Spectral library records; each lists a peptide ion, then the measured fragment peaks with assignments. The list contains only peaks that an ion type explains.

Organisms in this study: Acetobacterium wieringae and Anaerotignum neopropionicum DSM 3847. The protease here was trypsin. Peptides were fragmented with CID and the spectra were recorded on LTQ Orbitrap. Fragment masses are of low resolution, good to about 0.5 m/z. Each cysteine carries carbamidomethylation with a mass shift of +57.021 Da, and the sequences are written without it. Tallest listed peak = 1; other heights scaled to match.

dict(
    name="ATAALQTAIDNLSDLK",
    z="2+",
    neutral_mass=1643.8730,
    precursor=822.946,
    peakList=[(462.34, 0.16, "y4"), (538.40, 0.22, "b6-H2O"), (689.33, 0.30, "y6"), (728.46, 0.27, "b8"), (787.40, 0.17, "y15 2+ or y7-NH3"), (804.32, 1.00, "y7"), (917.36, 0.48, "y8"), (956.60, 0.48, "b10"), (988.45, 0.67, "y9"), (1053.48, 0.17, "b11-NH3"), (1089.20, 0.46, "y10"), (1270.71, 0.41, "b13"), (1385.51, 0.21, "b14"), (1498.68, 0.15, "b15")]
)
P(correct): 0.99

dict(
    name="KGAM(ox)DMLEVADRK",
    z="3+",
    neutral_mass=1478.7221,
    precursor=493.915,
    peakList=[(152.30, 0.10, "y2 2+"), (286.21, 0.08, "y2-NH3"), (294.96, 0.29, "y5 2+"), (303.34, 0.64, "y2"), (350.44, 0.30, "y6-H2O 2+"), (359.32, 0.08, "y6 2+"), (418.23, 0.44, "y3"), (471.28, 0.19, "y4-H2O"), (481.11, 0.15, "y8 2+"), (488.30, 0.10, "prec-H2O 3+"), (519.20, 0.20, "b5"), (588.43, 0.59, "y5"), (650.25, 0.49, "b6"), (667.49, 0.24, "b12 2+ or y12-H2O 2+"), (676.25, 1.00, "y12 2+"), (699.42, 0.08, "y6-H2O"), (717.43, 0.40, "y6"), (718.53, 0.15, "y6 iso1"), (763.25, 0.26, "b7"), (764.38, 0.07, "b7 iso1"), (892.47, 0.45, "b8"), (893.32, 0.14, "b8 iso1"), (1177.44, 0.08, "b11")]
)
P(correct): 0.98